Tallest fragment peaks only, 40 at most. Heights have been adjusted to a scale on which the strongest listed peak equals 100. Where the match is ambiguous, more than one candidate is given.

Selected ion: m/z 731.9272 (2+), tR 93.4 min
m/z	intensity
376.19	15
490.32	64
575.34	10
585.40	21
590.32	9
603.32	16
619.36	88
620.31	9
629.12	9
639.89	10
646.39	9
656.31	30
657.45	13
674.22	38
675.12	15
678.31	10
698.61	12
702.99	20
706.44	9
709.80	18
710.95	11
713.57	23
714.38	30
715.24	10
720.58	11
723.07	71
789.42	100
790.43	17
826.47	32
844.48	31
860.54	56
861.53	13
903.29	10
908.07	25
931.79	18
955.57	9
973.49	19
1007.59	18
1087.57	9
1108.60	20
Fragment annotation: 789.42 y_5+, 619.36 y_3+, 723.07 prec-H2O++, 490.32 y_2+, 860.54 y_6+, 674.22 b_7+, 826.47 b_9-H2O+, 844.48 b_9+, 656.31 b_7-H2O+, 714.38 y_4-H2O+, 585.40 b_6-H2O+, 1108.60 y_8+, 973.49 b_10+, 1007.59 y_7+, 790.43 y_5+ 13C, 603.32 b_6+, 675.12 b_7+ 13C, 376.19 y_1+, 861.53 y_6+ 13C, 657.45 b_7-H2O+ 13C, 575.34 a_6+, 639.89 y_10++, 715.24 y_4-H2O+ 13C, 955.57 b_10-H2O+, 590.32 y_9++, 620.31 y_3+ 13C, 646.39 a_7+, 1087.57 b_11+
Call: LAVATFAGIENK(+229.16) (prob. 0.99)
Modifications: a TMT 6/10/11-plex tag on K12 | Chemical formula: C64[13C]4H112N15[15N]O19 | Precursor error: +0.3 ppm | Source protein: Electrogenic aspartate/glutamate antiporter SLC25A13, mitochondrial (SLC25A13, Q9UJS0)

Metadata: The analysed material came from Homo sapiens. Recorded for this sample: strain: SH-SY5Y; material: cell lysate; extract: streptavidin enrichment of probe-labelled proteins. Digestion was done with trypsin. Instrument: Orbitrap Fusion Lumos; fragmentation: CID. The fragment scans are low resolution (about ±0.5 m/z).